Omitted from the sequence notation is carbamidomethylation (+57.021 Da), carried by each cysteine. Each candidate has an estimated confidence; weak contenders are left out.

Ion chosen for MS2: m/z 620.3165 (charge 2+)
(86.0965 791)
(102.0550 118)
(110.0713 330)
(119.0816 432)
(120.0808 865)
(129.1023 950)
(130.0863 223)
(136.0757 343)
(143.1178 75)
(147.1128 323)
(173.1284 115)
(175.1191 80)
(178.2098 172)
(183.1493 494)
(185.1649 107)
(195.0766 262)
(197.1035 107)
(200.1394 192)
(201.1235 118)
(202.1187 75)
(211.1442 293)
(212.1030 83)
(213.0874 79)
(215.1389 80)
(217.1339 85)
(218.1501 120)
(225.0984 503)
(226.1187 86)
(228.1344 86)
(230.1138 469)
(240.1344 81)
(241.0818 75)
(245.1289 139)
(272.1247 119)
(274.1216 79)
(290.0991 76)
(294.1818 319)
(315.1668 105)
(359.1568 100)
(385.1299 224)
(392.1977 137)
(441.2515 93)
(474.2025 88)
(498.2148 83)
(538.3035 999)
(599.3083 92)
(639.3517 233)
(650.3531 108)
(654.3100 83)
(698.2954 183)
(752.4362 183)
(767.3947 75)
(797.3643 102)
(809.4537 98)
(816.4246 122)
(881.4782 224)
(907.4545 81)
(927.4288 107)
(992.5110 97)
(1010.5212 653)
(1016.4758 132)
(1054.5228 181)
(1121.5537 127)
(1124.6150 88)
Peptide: unidentified
Observed mass: 1238.618 Da

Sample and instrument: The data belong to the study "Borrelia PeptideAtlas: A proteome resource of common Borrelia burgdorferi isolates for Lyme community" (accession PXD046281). The biological material was derived from Borreliella burgdorferi. The sample: run type: fraction series; strain: B31-5A4; extract: total proteome, high pH reversed-phase fractionation; fraction: fraction 9.